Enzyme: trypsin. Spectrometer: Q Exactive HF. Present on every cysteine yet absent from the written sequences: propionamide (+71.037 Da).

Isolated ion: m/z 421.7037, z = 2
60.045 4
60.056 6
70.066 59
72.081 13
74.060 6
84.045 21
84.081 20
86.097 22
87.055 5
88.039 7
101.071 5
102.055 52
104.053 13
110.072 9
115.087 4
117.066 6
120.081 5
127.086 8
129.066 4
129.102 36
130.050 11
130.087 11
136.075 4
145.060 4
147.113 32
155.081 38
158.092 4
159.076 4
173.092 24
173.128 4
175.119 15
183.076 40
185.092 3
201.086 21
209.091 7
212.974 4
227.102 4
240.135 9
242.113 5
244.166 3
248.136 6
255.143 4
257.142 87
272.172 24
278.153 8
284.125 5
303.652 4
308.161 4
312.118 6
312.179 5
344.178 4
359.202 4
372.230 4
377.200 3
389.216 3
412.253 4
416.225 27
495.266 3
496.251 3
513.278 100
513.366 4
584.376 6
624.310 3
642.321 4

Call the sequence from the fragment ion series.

Precursor record: m/z 421.7037 | charge 2+ | neutral mass 841.393 Da.

The y series is read from the C-terminus and starts from water plus a proton (19.018):
y1 175.119: +156.101 = R
y2 272.172: +97.053 = P
y3 359.202: +87.030 = S
y4 416.225: +57.023 = G
y5 513.278: +97.053 = P
y6 642.321: +129.043 = E
MH+ exceeds the last y ion by 200.08, corresponding to perhaps A + E (order unknown)

Partial sequence: <200.08>EPGSPR.

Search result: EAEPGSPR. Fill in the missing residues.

EA weighs 200.080, for the gap of 200.08.
Total: 841.393 Da calculated, 841.393 Da from the precursor.

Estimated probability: 99%
Ions assigned: 60.045 immonium S | 70.066 immonium P | 84.045 immonium E-H2O | 102.055 a(1)+ | 117.066 internal GS-CO | 127.086 internal PG-CO | 145.060 internal GS | 155.081 internal PG | 158.092 y(1)-NH3+ | 173.092 a(2)+ | 175.119 y(1)+ | 183.076 b(2)-H2O+ | 185.092 internal SP | 201.086 b(2)+ | 209.091 internal EP-H2O | 227.102 internal EP | 242.113 internal PGS | 248.136 y(5)-H2O++ | 255.143 y(2)-NH3+ | 257.142 y(5)++ | 272.172 y(2)+ | 284.125 internal EPG | 312.118 b(3)-H2O+ | 359.202 y(3)+ | 416.225 y(4)+ | 495.266 y(5)-H2O+ | 496.251 y(5)-NH3+ | 513.278 y(5)+ | 624.310 y(6)-H2O+ | 642.321 y(6)+